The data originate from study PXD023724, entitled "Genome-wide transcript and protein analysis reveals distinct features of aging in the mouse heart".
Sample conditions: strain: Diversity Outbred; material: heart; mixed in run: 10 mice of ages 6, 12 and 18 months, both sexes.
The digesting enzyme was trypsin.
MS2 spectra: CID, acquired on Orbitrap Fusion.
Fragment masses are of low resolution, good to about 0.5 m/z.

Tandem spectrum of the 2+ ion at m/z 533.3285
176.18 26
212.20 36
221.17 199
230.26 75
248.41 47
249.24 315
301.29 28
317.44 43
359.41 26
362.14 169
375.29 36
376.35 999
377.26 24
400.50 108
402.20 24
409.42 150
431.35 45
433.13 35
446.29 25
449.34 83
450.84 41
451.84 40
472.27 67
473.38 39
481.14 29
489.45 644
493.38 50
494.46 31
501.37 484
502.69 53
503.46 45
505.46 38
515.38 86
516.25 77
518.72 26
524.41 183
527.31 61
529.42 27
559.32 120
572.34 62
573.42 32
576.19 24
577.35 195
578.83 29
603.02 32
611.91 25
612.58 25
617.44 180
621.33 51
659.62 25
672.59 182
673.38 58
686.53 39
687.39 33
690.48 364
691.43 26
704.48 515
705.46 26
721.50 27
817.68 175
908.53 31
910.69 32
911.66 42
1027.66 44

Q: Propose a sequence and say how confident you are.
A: TFISQLK(tmt) (prob. 98%)

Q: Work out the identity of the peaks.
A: [(221.17, "a2"), (249.24, "b2"), (359.41, "y1-NH3"), (362.14, "b3"), (376.35, "y1"), (377.26, "y1 M+1"), (400.50, "y5-H2O²⁺"), (409.42, "y5²⁺"), (431.35, "b4-H2O"), (449.34, "b4"), (489.45, "y2"), (524.41, "precursor-H2O²⁺"), (559.32, "b5-H2O"), (577.35, "b5"), (617.44, "y3"), (672.59, "b6-H2O"), (686.53, "y4-H2O"), (690.48, "b6"), (691.43, "b6 M+1"), (704.48, "y4"), (705.46, "y4 M+1"), (817.68, "y5")]

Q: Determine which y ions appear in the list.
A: y1, y2, y3, y4 and y5.

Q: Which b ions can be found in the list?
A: b2, b3, b4, b5 and b6.